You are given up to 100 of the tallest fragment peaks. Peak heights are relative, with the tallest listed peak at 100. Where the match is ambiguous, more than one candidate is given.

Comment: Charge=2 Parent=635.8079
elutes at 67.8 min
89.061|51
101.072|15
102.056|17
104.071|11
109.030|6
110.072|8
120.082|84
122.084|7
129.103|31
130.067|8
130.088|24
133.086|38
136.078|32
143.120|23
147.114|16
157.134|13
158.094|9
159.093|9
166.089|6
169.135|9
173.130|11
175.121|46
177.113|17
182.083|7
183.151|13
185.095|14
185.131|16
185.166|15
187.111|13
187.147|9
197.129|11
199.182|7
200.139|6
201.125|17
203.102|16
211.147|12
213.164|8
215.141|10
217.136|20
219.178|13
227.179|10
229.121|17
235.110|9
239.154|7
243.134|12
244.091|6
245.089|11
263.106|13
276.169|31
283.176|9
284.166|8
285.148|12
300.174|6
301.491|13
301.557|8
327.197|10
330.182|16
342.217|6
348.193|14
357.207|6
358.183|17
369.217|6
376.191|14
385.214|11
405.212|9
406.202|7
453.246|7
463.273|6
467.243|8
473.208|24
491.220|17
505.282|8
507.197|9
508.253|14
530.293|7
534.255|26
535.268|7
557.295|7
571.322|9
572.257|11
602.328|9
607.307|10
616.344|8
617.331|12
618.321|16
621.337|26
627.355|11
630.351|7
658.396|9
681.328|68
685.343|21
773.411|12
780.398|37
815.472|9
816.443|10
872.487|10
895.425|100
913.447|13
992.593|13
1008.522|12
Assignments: {"895.425": "y7+", "120.082": "Imm-F", "681.328": "y5+", "175.121": "y1+", "780.398": "y6+", "276.169": "y2+", "534.255": "y4+", "473.208": "b4-H2O+", "491.220": "b4+", "358.183": "b3-H2O+", "102.056": "Imm-E", "348.193": "a3+", "376.191": "b3+", "263.106": "b2+", "405.212": "y3+", "235.110": "a2+", "158.094": "y1-NH3+"}
Proposed peptide: [+27.9949]-FSIDVFEETR, 0.85
Elemental formula: C57H83N13O20
Precursor error: +10.6 ppm
Bonds covered: 8 of 9
Neutral mass: 1269.601 Da
Residues the ladder does not order: F1-S2

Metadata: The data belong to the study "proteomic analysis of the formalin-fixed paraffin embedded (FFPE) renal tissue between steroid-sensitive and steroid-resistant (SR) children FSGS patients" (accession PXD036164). Species sampled: Homo sapiens. Sample details: material: kidney biopsy, formalin-fixed paraffin-embedded; clinical group: focal segmental glomerulosclerosis (children). The digesting enzyme was trypsin. The mass spectrometer used was Q Exactive HF, with HCD as the fragmentation method.